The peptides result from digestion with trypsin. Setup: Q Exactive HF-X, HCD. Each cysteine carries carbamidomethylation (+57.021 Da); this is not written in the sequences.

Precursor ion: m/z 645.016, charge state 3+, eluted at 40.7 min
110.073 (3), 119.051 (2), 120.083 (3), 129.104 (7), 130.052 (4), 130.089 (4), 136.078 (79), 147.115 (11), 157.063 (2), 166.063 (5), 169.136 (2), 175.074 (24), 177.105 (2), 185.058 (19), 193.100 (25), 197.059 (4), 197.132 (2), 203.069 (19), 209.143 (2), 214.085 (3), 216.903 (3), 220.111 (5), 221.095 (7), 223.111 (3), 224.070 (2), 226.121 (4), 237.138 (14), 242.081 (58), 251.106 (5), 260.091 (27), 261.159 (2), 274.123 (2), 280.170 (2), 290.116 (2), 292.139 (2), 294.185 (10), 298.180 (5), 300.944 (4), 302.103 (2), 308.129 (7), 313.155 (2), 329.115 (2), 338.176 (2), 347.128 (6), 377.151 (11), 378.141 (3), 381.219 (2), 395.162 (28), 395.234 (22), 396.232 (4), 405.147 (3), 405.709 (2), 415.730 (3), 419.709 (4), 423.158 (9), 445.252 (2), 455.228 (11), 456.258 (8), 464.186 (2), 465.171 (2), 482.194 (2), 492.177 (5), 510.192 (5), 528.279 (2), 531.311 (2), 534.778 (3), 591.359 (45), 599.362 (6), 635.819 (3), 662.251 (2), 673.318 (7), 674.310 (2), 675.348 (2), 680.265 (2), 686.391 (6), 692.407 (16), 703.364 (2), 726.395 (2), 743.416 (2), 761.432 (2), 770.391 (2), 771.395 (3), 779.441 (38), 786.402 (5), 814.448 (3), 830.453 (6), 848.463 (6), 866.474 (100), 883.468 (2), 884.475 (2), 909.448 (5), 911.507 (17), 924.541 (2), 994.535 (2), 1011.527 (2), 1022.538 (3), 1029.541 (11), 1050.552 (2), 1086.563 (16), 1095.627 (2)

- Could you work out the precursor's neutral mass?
  With 1.00728 as the proton mass, (m/z − 1.00728) × 3 = 1932.026 Da.

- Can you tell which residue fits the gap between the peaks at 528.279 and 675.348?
  It works out to 147.069, which fits phenylalanine (F) (residue mass 147.068).

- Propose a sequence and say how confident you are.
  VHPGHFYALPQSPQLNK
Confidence: 0.99

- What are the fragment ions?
  147.115 → y1
261.159 → y2
599.362 → y5
686.391 → y6
814.448 → y7
911.507 → y8
456.258 → y8++
1095.627 → y10
237.138 → b2
528.279 → b5
675.348 → b6
338.176 → b6++
419.709 → b7++
909.448 → b8
455.228 → b8++
1022.538 → b9
129.104 → y1-H2O
130.089 → y1-NH3
771.395 → b14-H2O++
209.143 → a2
994.535 → a9
313.155 → internal-PQS
445.252 → internal-YALP
673.318 → internal-PGHFYA
110.073 → Imm-H
120.083 → Imm-F
136.078 → Imm-Y
Probably mixed in: DSGYSSTPVTFK, 2+, precursor 644.82. Ions: b2 203.069, b3 260.091, y2 294.185, y3 395.234, b4 423.158, b5 510.192, y5 591.359, y6 692.407, y7 779.441, y8 866.474, y9 1029.541, y10 1086.563